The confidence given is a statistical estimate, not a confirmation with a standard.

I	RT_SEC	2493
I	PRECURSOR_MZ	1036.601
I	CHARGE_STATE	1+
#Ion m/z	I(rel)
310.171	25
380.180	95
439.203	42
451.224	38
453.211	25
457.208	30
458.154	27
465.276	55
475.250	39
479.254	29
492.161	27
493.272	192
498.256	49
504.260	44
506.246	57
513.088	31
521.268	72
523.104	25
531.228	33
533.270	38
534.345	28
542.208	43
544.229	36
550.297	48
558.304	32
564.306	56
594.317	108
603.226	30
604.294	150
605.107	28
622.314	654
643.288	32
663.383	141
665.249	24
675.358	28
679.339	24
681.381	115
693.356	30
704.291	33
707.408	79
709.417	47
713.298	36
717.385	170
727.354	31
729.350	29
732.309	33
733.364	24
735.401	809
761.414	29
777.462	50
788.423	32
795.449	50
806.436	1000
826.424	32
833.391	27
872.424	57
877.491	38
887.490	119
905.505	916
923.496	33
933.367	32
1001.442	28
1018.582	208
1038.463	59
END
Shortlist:
- EIIHEIAVL | 0.60
- EILHEIAVL | 0.35
I/L variants: identical fragment masses.
Precursor neutral mass: 1035.594 Da
Ions assigned (first sequence): 681.38 -> y6, 493.27 -> b4, 622.31 -> b5, 735.40 -> b6, 806.44 -> b7, 905.51 -> b8, 663.38 -> y6-H2O, 604.29 -> b5-H2O, 717.39 -> b6-H2O, 788.42 -> b7-H2O, 887.49 -> b8-H2O, 465.28 -> a4, 594.32 -> a5, 707.41 -> a6, 1018.58 -> precursor-H2O, 451.22 -> HEIA internal

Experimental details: The sample under study is from Homo sapiens. Sample details: material: pleural effusion cells; clinical group: epithelioid malignant pleural mesothelioma; extract: HLA class I peptides (W6/32 immunoprecipitation). Proteolytic digestion was not part of the sample preparation. MS/MS acquired on Bruker Daltonics timsTOF series.